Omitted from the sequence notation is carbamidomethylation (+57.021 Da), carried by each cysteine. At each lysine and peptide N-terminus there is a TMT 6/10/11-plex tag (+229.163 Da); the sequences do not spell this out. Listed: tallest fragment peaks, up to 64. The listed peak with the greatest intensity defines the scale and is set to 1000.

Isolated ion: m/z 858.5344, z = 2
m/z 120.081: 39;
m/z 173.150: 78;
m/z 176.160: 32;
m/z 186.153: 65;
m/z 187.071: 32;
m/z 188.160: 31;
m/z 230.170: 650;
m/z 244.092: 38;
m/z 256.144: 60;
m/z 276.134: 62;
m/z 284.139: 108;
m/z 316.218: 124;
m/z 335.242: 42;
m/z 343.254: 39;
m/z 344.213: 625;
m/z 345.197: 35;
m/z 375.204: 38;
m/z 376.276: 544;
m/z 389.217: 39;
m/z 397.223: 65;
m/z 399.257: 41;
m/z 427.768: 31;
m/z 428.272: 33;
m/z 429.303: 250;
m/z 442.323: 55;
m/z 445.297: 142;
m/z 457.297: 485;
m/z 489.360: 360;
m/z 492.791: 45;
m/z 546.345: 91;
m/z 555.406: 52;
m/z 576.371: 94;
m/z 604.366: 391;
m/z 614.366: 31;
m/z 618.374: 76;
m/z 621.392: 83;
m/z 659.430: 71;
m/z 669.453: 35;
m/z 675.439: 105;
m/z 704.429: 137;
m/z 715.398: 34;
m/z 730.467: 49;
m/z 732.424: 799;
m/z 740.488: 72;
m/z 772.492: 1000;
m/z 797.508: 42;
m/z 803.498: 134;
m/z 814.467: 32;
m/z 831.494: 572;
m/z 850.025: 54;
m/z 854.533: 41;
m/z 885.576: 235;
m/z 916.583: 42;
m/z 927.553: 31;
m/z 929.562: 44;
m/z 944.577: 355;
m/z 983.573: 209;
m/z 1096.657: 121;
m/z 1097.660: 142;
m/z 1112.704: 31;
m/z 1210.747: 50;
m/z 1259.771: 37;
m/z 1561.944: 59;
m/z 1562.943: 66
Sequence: NLFQVLPWLK - confident
Mods: only the fixed ones
Molecular formula: C79[13C]8H136N16[15N]2O17
Precursor error: +0.1 ppm
Matched intensity: 78%
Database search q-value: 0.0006
Source protein: Complement factor B (CFB, P00751)
Protein positions: 744-753
Taxon: Homo sapiens
Order taken from the database: none
Matched peaks:
y1+: 376.28
y2+: 489.36
y3+: 675.44
y4+: 772.49
y5+: 885.58
y7+: 1112.70
y8+: 1259.77
b1+: 344.21
b2+: 457.30
b3+: 604.37
b4+: 732.42
b5+: 831.49
b6+: 944.58
b4-NH3+: 715.40
b5-NH3+: 814.47
b6-NH3+: 927.55
a1+: 316.22
a2+: 429.30
a3+: 576.37
a4+: 704.43
a5+: 803.50
a6+: 916.58
prec-NH3++: 850.03
internal PW-CO: 256.14
internal FQ: 276.13
internal PW: 284.14
internal FQV: 375.20
internal LFQ: 389.22
internal LPW: 397.22
immonium F: 120.08
tag ion: 230.17

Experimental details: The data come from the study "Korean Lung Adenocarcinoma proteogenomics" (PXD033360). Origin (species): Homo sapiens. Sample conditions: material: lung tissue; clinical group: never-smoker lung adenocarcinoma without EGFR or ALK alteration; extract: tryptic peptides, high-pH reversed-phase fraction, global proteome; fraction: 15. The digest was prepared with trypsin. Note that the data were acquired on Q Exactive with HCD fragmentation.